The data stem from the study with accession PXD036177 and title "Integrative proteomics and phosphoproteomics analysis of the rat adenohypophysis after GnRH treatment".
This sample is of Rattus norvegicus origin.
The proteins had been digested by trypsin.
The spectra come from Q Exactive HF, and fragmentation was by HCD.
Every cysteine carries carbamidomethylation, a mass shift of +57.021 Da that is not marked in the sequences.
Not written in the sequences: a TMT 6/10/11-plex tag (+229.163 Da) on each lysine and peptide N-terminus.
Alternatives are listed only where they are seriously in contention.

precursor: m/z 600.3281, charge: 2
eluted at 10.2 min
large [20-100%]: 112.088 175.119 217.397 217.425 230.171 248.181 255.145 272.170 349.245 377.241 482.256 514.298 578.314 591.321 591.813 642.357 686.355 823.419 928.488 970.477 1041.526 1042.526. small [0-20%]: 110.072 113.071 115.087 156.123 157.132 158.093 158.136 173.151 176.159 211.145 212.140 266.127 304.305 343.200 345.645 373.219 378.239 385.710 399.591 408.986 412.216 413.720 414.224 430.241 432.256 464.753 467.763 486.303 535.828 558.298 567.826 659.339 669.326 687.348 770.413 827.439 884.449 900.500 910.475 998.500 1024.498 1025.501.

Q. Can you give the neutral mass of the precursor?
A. The neutral mass is 1198.642 Da, from (m/z − 1.00728) × 2.

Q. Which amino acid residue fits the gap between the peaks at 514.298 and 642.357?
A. Gap of 128.059 observed, consistent with residue mass 128.059 for glutamine (Q).

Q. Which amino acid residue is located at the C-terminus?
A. It is arginine (R).

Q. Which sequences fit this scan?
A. FHQQGTPR
P(correct): 99%

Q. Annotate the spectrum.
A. immonium H at 110.072, immonium R-NH3 at 112.088, y1-NH3 at 158.093, y1 at 175.119, tag ion at 230.171, y2-NH3 at 255.145, internal HQ at 266.127, y2 at 272.170, a1 at 349.245, y3 at 373.219, b1 at 377.241, b4^2 at 385.710, y7^2 at 412.216, b5^2 at 414.224, y4 at 430.241, b6^2 at 464.753, a2 at 486.303, b2 at 514.298, y5 at 558.298, parent-H2O^2 at 591.321, parent-NH3^2 at 591.813, b3 at 642.357, y6-NH3 at 669.326, y6 at 686.355, b4 at 770.413, y7 at 823.419, b5 at 827.439, b6-H2O at 910.475, b6 at 928.488

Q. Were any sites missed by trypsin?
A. None were missed.

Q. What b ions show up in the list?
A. b1, b2, b3, b4, b5 and b6.

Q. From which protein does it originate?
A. Lamin-B1 (Lmnb1, P70615), residues 571 to 578; it is shared, with other genes numbering 1.